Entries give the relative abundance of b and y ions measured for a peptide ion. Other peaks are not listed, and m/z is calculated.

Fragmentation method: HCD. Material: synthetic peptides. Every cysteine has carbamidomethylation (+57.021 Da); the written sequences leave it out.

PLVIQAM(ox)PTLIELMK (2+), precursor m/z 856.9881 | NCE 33
211.144: 100 "b2"
310.213: 82 "b3"
944.549: 46 "y8"
1162.621: 21 "y10"
147.113: 19 "y1"
1403.764: 19 "y12"
1290.680: 16 "y11"
520.280: 14 "y4"
1091.584: 13 "y9"
622.392: 12 "b6"
278.153: 11 "y2"
423.297: 9 "b4"
633.364: 9 "y5"
391.237: 8 "y3"
551.355: 7 "b5"
769.428: 7 "b7"
1502.832: 6 "y13"
1322.739: 6 "b12"
746.448: 5 "y6"
1080.612: 3 "b10"
472.778: 2 "y8++"

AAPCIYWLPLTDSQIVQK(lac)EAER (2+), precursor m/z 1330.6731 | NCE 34
1685.870: 100 "y14"
1259.659: 24 "y10"
1798.954: 15 "y15"
931.484: 9 "y7"
175.119: 8 "y1"
832.416: 8 "y6"
375.199: 7 "y3"
1475.734: 7 "y12"
1374.686: 7 "y11"
1985.034: 7 "y16"
704.357: 6 "y5"
504.241: 5 "y4"
1588.818: 4 "y13"
1044.568: 4 "y8"
1172.627: 3 "y9"
304.162: 2 "y2"
240.134: 2 "b3"

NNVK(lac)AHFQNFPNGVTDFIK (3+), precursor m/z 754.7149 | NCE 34
990.525: 100 "y9"
229.093: 64 "b2"
893.473: 32 "y8"
147.113: 32 "y1"
623.340: 31 "y5"
328.162: 25 "b3"
779.430: 23 "y7"
407.265: 20 "y3"
495.766: 16 "y9++"
260.197: 15 "y2"
1125.544: 14 "b9"
1272.612: 12 "b10"
312.174: 12 "y5++"
522.292: 11 "y4"
736.374: 10 "b6"
690.351: 9 "y12++"
1011.501: 9 "b8"
1137.594: 9 "y10"
883.442: 7 "b7"
967.992: 7 "y16++"
1526.764: 6 "y13"
928.440: 6 "b16++"
1379.695: 5 "y12"
569.301: 4 "y10++"
722.408: 4 "y6"
1017.526: 3 "y17++"
832.415: 3 "y14++"
1251.637: 3 "y11"
685.336: 3 "b11++"

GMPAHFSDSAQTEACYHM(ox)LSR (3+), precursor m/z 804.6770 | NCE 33
659.329: 100 "y5"
822.393: 76 "y6"
522.270: 76 "y4"
175.119: 70 "y1"
1001.415: 69 "b10"
262.151: 66 "y2"
1129.473: 58 "b11"
375.235: 57 "y3"
641.286: 51 "b6"
494.218: 51 "b5"
330.168: 38 "y5++"
189.069: 33 "b2"
286.122: 31 "b3"
1053.460: 30 "y8"
843.345: 27 "b8"
930.377: 26 "b9"
680.285: 25 "b13++"
842.856: 20 "y14++"
411.700: 20 "y6++"
959.907: 19 "y16++"
741.827: 16 "y12++"
357.159: 15 "b4"
615.764: 14 "b12++"
1359.563: 13 "b13"
728.318: 12 "b7"
1230.521: 11 "b12"
501.211: 8 "b10++"
188.121: 5 "y3++"